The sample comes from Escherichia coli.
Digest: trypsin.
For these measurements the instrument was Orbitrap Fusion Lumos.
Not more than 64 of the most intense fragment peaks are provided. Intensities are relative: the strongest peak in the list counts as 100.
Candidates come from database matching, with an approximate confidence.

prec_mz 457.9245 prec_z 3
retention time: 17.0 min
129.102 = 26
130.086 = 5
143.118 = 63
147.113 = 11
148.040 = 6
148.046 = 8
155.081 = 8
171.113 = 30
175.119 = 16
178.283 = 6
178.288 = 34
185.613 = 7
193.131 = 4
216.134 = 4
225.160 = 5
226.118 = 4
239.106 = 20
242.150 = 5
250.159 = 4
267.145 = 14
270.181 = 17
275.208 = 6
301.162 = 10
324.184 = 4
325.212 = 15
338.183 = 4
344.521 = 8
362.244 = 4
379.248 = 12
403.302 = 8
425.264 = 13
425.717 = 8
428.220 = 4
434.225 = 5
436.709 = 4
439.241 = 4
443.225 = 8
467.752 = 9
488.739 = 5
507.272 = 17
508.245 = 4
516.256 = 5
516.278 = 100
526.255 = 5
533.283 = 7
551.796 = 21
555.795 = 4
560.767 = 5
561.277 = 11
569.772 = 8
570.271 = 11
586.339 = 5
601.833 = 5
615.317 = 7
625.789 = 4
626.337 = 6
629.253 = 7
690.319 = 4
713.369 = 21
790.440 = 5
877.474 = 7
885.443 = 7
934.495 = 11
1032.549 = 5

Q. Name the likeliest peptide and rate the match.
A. GIVAPGSGGSADKKK
Estimated probability: 99%

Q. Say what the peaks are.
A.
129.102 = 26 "y1-H2O"
130.086 = 5 "y1-NH3"
143.118 = 63 "a2"
147.113 = 11 "y1"
148.040 = 6 "?"
148.046 = 8 "?"
155.081 = 8 "int. PG"
171.113 = 30 "b2"
175.119 = 16 "?"
178.283 = 6 "?"
178.288 = 34 "?"
185.613 = 7 "?"
193.131 = 4 "?"
216.134 = 4 "?"
225.160 = 5 "?"
226.118 = 4 "int. APG"
239.106 = 20 "?"
242.150 = 5 "?"
250.159 = 4 "?"
267.145 = 14 "?"
270.181 = 17 "b3"
275.208 = 6 "y2"
301.162 = 10 "?"
324.184 = 4 "?"
325.212 = 15 "?"
338.183 = 4 "?"
344.521 = 8 "?"
362.244 = 4 "?"
379.248 = 12 "?"
403.302 = 8 "y3"
425.264 = 13 "?"
425.717 = 8 "?"
428.220 = 4 "?"
434.225 = 5 "?"
436.709 = 4 "?"
439.241 = 4 "y9++"
443.225 = 8 "?"
467.752 = 9 "y10++"
488.739 = 5 "?"
507.272 = 17 "y11-H2O++"
508.245 = 4 "?"
516.256 = 5 "?"
516.278 = 100 "y11++"
526.255 = 5 "?"
533.283 = 7 "?"
551.796 = 21 "y12++"
555.795 = 4 "?"
560.767 = 5 "?"
561.277 = 11 "?"
569.772 = 8 "?"
570.271 = 11 "?"
586.339 = 5 "?"
601.833 = 5 "?"
615.317 = 7 "?"
625.789 = 4 "?"
626.337 = 6 "?"
629.253 = 7 "?"
690.319 = 4 "?"
713.369 = 21 "?"
790.440 = 5 "y8"
877.474 = 7 "y9"
885.443 = 7 "?"
934.495 = 11 "y10"
1032.549 = 5 "?"